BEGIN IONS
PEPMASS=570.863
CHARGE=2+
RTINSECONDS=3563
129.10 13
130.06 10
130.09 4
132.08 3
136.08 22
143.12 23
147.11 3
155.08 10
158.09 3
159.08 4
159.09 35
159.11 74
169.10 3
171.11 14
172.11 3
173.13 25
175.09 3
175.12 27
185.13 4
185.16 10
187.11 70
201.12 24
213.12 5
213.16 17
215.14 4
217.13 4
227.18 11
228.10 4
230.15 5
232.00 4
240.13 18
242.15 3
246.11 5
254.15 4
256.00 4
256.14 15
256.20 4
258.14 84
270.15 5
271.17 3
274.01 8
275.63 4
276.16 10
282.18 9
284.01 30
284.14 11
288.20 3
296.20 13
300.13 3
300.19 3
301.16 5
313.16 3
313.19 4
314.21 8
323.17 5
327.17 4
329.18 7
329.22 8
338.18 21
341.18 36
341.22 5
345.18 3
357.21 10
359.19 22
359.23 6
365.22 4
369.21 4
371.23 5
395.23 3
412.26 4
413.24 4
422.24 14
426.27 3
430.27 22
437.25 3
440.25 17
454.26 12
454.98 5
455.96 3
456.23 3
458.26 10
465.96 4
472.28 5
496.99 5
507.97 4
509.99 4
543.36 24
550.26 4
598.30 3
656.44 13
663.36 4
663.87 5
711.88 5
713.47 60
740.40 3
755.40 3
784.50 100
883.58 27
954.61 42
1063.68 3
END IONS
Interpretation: SVAVAGLLAALR (98%)
Modified residues: none; Theoretical neutral mass: 1139.7026 Da; Intensity explained: 53%; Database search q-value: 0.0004; Observed mass: 1139.711 Da; Termini: one end was not made by the enzyme
Annotation: y1 = 175.12, y2 = 288.20, y3 = 359.23, y4 = 430.27, y5 = 543.36, y6 = 656.44, y7 = 713.47, y8 = 784.50, y9 = 883.58, y10 = 954.61, b2 = 187.11, b3 = 258.14, b4 = 357.21, y1-NH3 = 158.09, y2-NH3 = 271.17, b2-H2O = 169.10, b3-H2O = 240.13, a2 = 159.11, a3 = 230.15, a4 = 329.22, internal VA-CO = 143.12, internal VA = 171.11, internal LA = 185.13, internal LL = 227.18, internal AVA = 242.15, internal VAVA = 341.22

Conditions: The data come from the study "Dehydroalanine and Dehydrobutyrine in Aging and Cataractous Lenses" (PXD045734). The biological source of the sample is Homo sapiens. The sample: material: lens fiber cells; extract: urea-insoluble fraction; lens region: outer nucleus. Protease used: trypsin. Precursors were fragmented using HCD; instrument: Q Exactive.